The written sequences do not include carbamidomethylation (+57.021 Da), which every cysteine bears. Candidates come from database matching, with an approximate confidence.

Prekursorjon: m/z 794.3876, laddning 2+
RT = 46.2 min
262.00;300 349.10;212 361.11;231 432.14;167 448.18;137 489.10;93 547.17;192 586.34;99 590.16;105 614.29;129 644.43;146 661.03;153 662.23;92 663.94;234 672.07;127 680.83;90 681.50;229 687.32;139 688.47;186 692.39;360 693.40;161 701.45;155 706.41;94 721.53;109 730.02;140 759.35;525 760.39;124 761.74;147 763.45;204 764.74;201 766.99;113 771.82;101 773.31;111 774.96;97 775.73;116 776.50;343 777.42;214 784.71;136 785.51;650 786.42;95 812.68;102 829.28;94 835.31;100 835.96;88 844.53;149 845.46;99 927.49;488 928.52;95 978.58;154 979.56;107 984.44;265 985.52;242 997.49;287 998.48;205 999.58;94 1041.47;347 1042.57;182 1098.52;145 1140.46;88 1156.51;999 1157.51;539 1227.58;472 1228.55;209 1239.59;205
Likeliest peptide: GFGFVTFTDPASVDK, fairly high
PTMs: none; Chemical formula: C74H106N16O23; Precursor mass error: -0.6 ppm; Explained intensity: 21%; Bonds covered: 5 of 14; Protein match: RRM domain-containing protein (Q8CD63); Position in protein: 63-77; Taxon: Mus musculus; Observed mass: 1586.761 Da; Order not shown by the fragments: G1-F2, V5-A11, V13-K15
Annotated peaks: 361.11 is y(3) | 448.18 is y(4) | 590.16 is y(11)++ | 663.94 is y(12)++ | 692.39 is y(13)++ | 1140.46 is b(11) | 1227.58 is b(12) | 262.00 is b(3) or y(2) | 785.51 is precursor-H2O++ | 1228.55 is b(12) M+1

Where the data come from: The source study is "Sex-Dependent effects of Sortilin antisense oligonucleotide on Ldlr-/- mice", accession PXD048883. Biological source: Mus musculus. Aortic arches bead-homogenized, digested with the iST kit (30 µg protein); label-free nanoLC-MS/MS on C18 (90 min gradient) with an Orbitrap Fusion Lumos, top-speed CID and ion-trap MS/MS. Digestion: trypsin. For these measurements the instrument was Orbitrap Fusion Lumos and fragmentation was done by CID. Fragment masses are of low resolution, good to about 0.5 m/z.